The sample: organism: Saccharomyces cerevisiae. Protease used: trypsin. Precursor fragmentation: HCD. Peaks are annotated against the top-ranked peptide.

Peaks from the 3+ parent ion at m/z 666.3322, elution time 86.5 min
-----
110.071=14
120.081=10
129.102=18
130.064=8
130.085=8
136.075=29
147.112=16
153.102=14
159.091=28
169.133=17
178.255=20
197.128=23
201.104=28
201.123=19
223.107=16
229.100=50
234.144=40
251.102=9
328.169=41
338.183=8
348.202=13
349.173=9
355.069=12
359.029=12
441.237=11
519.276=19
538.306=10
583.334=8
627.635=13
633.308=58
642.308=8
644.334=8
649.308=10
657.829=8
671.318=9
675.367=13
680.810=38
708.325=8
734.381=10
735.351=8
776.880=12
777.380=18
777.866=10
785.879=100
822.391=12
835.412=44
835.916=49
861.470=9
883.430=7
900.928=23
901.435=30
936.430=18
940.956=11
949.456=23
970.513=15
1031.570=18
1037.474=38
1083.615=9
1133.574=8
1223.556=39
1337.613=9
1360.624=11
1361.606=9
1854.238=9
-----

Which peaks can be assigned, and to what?
147.11  y1 +K
234.14  y2 +S
349.17  y3 +D
519.28  y5 +GI
735.35  y7 +SE
822.39  y8 +S
936.43  y9 +N
1037.47  y10 +T
1223.56  y11 +W
1360.62  y12 +H
680.81  y12++
785.88  y14++ +PI
835.41  y15++ +V
900.93  y16++ +M
949.46  y17++ +P
633.31  y17+++
197.13  b2 +VP
328.17  b3 +M
129.10  y1-H2O
130.09  y1-NH3
776.88  y14-H2O++
169.13  a2
201.10  internal PM-CO
229.10  internal PM
348.20  internal PIH
538.31  internal PMVPI
675.37  internal PMVPIH
110.07  immonium H
159.09  immonium W
777.38  y14-H2O++ isotope
835.92  y15++ isotope
901.44  y16++ isotope

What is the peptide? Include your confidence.
  VPMVPIHWTNSSEGIDSK - 0.99